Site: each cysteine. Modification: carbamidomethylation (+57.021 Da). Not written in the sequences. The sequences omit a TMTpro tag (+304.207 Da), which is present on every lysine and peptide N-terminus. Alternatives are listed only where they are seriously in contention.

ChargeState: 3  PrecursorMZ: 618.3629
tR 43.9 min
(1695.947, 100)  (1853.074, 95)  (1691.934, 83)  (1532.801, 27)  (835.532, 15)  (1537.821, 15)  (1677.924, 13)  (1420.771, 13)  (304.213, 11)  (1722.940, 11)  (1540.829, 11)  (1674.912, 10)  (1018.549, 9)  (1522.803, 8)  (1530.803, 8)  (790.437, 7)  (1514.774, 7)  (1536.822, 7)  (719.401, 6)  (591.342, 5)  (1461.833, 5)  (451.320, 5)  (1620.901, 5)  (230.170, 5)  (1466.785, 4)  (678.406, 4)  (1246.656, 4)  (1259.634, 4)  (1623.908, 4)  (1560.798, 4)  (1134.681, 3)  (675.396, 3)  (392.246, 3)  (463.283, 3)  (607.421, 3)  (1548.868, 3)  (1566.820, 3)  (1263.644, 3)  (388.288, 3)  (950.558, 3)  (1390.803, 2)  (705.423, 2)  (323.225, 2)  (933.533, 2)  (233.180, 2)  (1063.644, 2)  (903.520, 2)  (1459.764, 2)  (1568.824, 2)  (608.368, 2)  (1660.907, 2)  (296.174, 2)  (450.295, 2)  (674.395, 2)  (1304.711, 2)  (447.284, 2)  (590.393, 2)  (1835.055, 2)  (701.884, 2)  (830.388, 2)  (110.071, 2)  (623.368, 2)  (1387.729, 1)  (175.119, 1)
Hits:
* SAQQALDLDRK [secure]
Modified residues: only the fixed ones | Molecular formula: C67[13C]14H139N19[15N]4O25 | Calculated mass: 1852.0664 Da | Backbone bonds with an ion: 9 of 10 | Protein: Spliceosome associated factor 3, U4/U6 recycling protein (Sart3, D3ZAS8) | Organism: Rattus norvegicus | Neutral mass: 1852.067 Da
Annotation: y1 at 451.320; y2 at 607.421; y2(2+) at 304.213; y4 at 835.532; y5 at 950.558; y6 at 1063.644; y7 at 1134.681; y9 at 1390.803; y10 at 1461.833; b1 at 392.246; b2 at 463.283; b3 at 591.342; b4 at 719.401; b5 at 790.437; b6 at 903.520; b7 at 1018.549; b9 at 1246.656; b10(2+) at 701.884; y2-NH3 at 590.393; y3-NH3 at 705.423; y5-NH3 at 933.533; precursor at 1853.074

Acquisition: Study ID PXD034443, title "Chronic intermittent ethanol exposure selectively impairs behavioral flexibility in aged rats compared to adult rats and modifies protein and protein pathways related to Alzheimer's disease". Taxonomy: Rattus norvegicus. Proteolytic enzyme: trypsin. Data were collected on Q Exactive HF.